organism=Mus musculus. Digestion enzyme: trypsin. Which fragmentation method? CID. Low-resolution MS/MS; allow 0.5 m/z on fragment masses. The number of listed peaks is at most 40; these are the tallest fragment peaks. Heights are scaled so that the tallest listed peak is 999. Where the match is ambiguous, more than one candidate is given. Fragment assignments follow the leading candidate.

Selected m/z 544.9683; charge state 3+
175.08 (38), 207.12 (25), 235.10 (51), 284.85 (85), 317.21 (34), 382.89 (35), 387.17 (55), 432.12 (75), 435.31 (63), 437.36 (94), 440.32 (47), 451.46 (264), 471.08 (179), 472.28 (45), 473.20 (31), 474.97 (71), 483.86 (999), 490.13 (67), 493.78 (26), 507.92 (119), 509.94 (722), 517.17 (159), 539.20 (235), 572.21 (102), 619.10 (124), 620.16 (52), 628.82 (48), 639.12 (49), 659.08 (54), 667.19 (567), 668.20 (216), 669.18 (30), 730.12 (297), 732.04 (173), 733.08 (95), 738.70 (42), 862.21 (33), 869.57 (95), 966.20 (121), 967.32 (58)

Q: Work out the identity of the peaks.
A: {"175.08": "y1 +R", "490.13": "y4 +LSD", "619.10": "y5 +E", "435.31": "y7^2 +HL", "966.20": "y8 +P", "483.86": "y8^2", "471.08": "b3 +[+229.1629]-SPG", "667.19": "b5 +PV", "451.46": "b7^2 +PH", "507.92": "b8^2 +L", "572.21": "b9^2 +E", "628.82": "b10^2 +L", "730.12": "b12^2 +SD", "620.16": "y5 13C", "668.20": "b5 13C", "967.32": "y8 13C"}

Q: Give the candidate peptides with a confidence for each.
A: [+229.1629]-SPGPVPHLELSDR
Est. probability: 99%
Alternatives: -

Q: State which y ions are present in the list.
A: y1, y4, y5, y7 and y8.

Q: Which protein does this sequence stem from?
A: Neural cell adhesion molecule L1 (L1cam, P11627), residues 610 to 622.